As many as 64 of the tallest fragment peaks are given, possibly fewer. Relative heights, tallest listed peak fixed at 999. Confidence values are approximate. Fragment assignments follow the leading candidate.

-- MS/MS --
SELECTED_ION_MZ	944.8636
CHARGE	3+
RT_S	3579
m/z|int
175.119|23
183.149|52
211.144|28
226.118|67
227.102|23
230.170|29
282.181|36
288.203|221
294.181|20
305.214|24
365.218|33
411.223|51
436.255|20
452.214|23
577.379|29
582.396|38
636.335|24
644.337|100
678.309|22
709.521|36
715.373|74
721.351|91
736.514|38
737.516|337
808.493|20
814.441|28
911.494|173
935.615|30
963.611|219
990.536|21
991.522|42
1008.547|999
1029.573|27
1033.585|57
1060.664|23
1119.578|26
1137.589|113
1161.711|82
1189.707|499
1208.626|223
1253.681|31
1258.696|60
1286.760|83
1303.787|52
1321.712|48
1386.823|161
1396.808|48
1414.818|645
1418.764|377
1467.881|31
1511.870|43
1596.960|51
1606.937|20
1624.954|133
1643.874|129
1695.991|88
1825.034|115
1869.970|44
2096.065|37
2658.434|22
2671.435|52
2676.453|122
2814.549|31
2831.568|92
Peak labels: y10 = 1008.55, b7 = 1414.82, b5 = 1189.71, y14 = 1418.76, b1 = 737.52, y12 = 1208.63, y2 = 288.20, b3 = 963.61, y9 = 911.49, a7 = 1386.82, b9 = 1624.95, y16 = 1643.87, b11 = 1825.03, y11 = 1137.59, y6 = 644.34, b10 = 1695.99, b6 = 1286.76, a5 = 1161.71, y7 = 715.37, internal PQ = 226.12, internal PI-CO = 183.15, a9 = 1596.96, internal PIAE = 411.22, y13 = 1321.71, b7-H2O = 1396.81, y18 = 1869.97, b8 = 1511.87, y10-NH3 = 991.52, y20 = 2096.07, internal PIA = 282.18, a1 = 709.52, internal PPVA = 365.22, a3 = 935.62, internal PI = 211.14, y8 = 814.44, y11-H2O = 1119.58, intact tag = 305.21, internal PQPIAE = 636.34, b4 = 1060.66, internal PE = 227.10, internal PEPQ = 452.21, y1 = 175.12, internal PEPEPQ = 678.31, y10-H2O = 990.54, b9-H2O = 1606.94, internal PQPI = 436.26, internal PPV = 294.18
ID: (+304.21)-K(+304.21)PEPEPQPIAEPPVAPSGDLR
Match probability: 99%
Close rivals: none close
Modified residues: a TMTpro tag on the N-terminus and a TMTpro tag on K1; Formula: C115[13C]14H208N28[15N]4O38; Explained intensity: 87%; Bonds covered: 16 of 20; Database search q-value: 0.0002; Precursor neutral mass: 2831.569 Da; Order not fixed by the main ion series: P2-E3, P16-D19

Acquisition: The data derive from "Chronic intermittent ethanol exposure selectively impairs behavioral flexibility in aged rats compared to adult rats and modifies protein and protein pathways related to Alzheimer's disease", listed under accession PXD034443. Taxonomy: Rattus norvegicus. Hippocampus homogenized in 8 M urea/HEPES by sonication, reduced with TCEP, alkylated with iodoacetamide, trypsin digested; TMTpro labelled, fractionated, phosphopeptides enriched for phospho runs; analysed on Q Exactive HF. Experimental condition: material: hippocampus; time: young adult (8 weeks old at start); tmt mix: ethanol gavage and water gavage rats; fraction: 21. Peptides were produced with trypsin as the protease. Measurements were performed with Q Exactive HF as the instrument.